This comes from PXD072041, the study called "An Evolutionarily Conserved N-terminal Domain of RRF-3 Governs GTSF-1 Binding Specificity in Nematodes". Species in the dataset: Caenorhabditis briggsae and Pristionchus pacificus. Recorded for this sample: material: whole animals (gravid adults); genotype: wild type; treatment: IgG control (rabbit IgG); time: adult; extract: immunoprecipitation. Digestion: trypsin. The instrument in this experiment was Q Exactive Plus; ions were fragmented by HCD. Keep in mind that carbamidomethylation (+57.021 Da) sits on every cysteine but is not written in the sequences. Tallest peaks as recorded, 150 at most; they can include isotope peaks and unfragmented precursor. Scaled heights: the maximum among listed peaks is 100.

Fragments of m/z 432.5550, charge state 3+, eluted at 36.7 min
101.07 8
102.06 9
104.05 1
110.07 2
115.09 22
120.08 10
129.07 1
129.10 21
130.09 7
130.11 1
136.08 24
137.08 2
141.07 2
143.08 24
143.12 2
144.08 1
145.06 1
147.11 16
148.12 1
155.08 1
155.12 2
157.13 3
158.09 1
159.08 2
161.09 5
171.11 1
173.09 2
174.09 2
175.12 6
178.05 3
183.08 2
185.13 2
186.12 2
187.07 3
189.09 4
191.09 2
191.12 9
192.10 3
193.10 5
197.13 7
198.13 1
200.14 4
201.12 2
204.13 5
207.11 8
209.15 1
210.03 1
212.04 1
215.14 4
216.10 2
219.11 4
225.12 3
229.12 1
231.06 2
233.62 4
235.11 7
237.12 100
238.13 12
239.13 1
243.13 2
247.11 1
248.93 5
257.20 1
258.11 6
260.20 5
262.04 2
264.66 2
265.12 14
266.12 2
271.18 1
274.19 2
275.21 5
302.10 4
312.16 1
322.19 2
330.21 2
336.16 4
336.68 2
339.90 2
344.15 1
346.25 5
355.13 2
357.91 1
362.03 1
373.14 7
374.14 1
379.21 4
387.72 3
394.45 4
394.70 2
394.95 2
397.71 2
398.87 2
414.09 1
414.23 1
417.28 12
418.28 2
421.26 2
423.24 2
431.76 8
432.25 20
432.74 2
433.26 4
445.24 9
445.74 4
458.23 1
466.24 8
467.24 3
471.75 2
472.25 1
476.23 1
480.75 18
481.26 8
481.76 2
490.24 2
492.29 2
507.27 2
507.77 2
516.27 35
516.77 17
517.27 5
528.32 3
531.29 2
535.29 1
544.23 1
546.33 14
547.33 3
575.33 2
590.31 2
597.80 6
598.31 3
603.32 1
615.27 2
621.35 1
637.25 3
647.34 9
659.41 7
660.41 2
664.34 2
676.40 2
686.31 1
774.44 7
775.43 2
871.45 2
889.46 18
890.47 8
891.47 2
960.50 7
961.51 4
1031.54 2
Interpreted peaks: [(102.06, "imm. E"), (115.09, "internal AA-28"), (129.10, "y(1)-18"), (130.09, "y(1)-17"), (130.11, "y(1)-18 13C"), (136.08, "imm. Y"), (137.08, "imm. Y 13C"), (143.08, "internal AA"), (144.08, "internal AA 13C"), (147.11, "y(1)"), (148.12, "y(1) 13C"), (159.08, "internal AD-28"), (187.07, "internal AD"), (200.14, "internal AK"), (201.12, "internal DL-28"), (207.11, "internal YA-28"), (209.15, "y(4)^2"), (215.14, "internal LE-28"), (225.12, "internal LE-18"), (229.12, "internal DL"), (231.06, "internal DD"), (235.11, "internal YA"), (237.12, "a(2)"), (238.13, "a(2) 13C"), (239.13, "a(2) 13C2"), (243.13, "internal LE"), (247.11, "b(2)-18"), (257.20, "y(2)-18"), (258.11, "internal AAD"), (264.66, "y(5)-18^2"), (265.12, "b(2)"), (266.12, "b(2) 13C"), (271.18, "internal AAK"), (275.21, "y(2)"), (302.10, "internal ADD"), (330.21, "y(6)^2"), (336.16, "b(3)"), (344.15, "internal DDL"), (346.25, "y(3)"), (373.14, "internal AADD"), (374.14, "internal AADD 13C"), (379.21, "y(7)-17^2"), (387.72, "y(7)^2"), (398.87, "y(11)^3"), (417.28, "y(4)"), (418.28, "y(4) 13C"), (445.24, "y(8)^2"), (445.74, "y(8)^2 13C"), (471.75, "y(9)-18^2"), (472.25, "y(9)-18^2 13C"), (480.75, "y(9)^2"), (481.26, "y(9)^2 13C"), (481.76, "y(9)^2 13C2"), (507.27, "y(10)-18^2"), (507.77, "y(10)-18^2 13C"), (516.27, "y(10)^2"), (516.77, "y(10)^2 13C"), (517.27, "y(10)^2 13C2"), (528.32, "y(5)-18"), (546.33, "y(5)"), (547.33, "y(5) 13C"), (597.80, "y(11)^2"), (598.31, "y(11)^2 13C"), (637.25, "b(6)"), (659.41, "y(6)"), (660.41, "y(6) 13C"), (774.44, "y(7)"), (775.43, "y(7) 13C"), (871.45, "y(8)-18"), (889.46, "y(8)"), (890.47, "y(8) 13C"), (891.47, "y(8) 13C2"), (960.50, "y(9)"), (961.51, "y(9) 13C"), (1031.54, "y(10)")]
Best candidate: TYAADDLEAAKK (confidence 0.99)
PTMs: none
Formula: C56H90N14O21
Monoisotopic mass: 1294.6405 Da
Explained intensity: 71%
Backbone bonds with an ion: 11 of 11
Taxon: Pristionchus pacificus
Order taken from the database: none